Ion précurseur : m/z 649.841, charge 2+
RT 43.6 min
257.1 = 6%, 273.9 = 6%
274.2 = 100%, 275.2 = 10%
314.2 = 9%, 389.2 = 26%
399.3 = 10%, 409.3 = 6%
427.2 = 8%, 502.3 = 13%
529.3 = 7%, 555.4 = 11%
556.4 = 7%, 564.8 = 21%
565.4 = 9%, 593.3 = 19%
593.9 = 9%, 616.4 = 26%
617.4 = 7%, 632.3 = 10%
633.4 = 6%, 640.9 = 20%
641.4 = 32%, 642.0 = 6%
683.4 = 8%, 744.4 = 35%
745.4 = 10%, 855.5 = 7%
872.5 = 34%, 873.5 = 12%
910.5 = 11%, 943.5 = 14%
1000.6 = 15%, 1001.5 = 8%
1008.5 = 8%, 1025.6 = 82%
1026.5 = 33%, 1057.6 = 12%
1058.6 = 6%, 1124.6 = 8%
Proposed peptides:
1. IGAGGAQQNLDVR 99%
Modified residues: none
Chemical formula: C53H91N19O19
Share of listed intensity explained: 85%
Backbone bonds with an ion: 12 of 12
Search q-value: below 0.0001
Observed mass: 1297.667 Da
Stretches of unproven order: none
Peak annotations: y2 (274.2) | y3 (389.2) | y4 (502.3) | y5 (616.4) | y6 (744.4) | y7 (872.5) | y8 (943.5) | y9 (1000.6) | y10 (1057.6) | y10 2+ (529.3) | y11 2+ (564.8) | y12 2+ (593.3) | b6 (427.2) | b7 (555.4) | b8 (683.4) | b10 (910.5) | b11 (1025.6) | b12 (1124.6) | y2-NH3 (257.1) | y7-NH3 (855.5) | b6-H2O (409.3) | b11-NH3 (1008.5) | a6 (399.3) | precursor-H2O 2+ (640.9) | y5 M+1 (617.4) | y6 M+1 (745.4) | y7 M+1 (873.5) | y9 M+1 (1001.5) | b11 M+1 (1026.5) | y10 M+1 (1058.6)

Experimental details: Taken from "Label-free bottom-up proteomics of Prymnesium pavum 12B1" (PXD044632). Origin (species): Prymnesium parvum. The sample: strain: 12B1; material: lyophilized cell pellet; extract: tryptic peptides (urea/SDS lysate). The digestion used trypsin. These are CID spectra acquired on Orbitrap Fusion. Fragment masses are of low resolution, good to about 0.5 m/z.